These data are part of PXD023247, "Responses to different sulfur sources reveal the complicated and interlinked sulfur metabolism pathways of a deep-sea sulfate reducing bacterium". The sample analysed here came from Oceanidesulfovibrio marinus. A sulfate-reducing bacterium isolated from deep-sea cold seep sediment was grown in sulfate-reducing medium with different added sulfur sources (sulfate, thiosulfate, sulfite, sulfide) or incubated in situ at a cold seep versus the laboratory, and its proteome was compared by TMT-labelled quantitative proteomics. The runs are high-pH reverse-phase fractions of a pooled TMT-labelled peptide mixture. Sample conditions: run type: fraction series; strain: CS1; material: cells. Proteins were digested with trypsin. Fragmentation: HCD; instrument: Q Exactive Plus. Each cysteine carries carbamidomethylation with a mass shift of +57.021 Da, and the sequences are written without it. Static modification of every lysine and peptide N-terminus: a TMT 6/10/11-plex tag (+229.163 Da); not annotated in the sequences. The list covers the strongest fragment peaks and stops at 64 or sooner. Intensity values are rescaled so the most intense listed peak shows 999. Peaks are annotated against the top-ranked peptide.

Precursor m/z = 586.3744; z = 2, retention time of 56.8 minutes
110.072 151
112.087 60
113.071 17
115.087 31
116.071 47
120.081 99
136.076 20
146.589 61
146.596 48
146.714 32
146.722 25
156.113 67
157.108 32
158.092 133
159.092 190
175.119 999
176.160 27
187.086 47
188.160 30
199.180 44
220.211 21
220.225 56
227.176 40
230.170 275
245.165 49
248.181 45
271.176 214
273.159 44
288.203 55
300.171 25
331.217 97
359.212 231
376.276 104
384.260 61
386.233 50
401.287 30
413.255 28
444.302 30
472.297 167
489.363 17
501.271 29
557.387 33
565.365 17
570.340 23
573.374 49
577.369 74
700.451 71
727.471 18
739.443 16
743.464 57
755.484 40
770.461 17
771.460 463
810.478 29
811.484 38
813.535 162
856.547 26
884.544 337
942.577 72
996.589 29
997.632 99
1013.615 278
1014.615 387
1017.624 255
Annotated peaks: Imm-R-NH3 112.087, y1-H2O 157.108, y1-NH3 158.092, Imm-W 159.092, y1 175.119, internal LL-CO 199.180, internal LL 227.176, whole tag 230.170, y2-NH3 271.176, y2 288.203, internal LW 300.171, a1 331.217, b1 359.212, y3-NH3 384.260, y3 401.287, internal LLW 413.255, a2 444.302, b2 472.297, a3 557.387, y4-NH3 570.340, precursor-H2O++ 577.369, y5 700.451, a4 743.464, b4 771.460, y6 813.535, a5 856.547, b5 884.544, b6 997.632
Peptide call: ELLWLLR (confidence 95%)
Modifications: only the fixed ones; Calculated mass: 1170.7328 Da; Error: +1.3 ppm; Explained intensity: 63%; From protein: BRCT domain-containing protein (E8L03_08605, A0ABX6NEF4); Protein positions: 82-88; Protein's organism: Oceanidesulfovibrio marinus; Observed mass: 1170.734 Da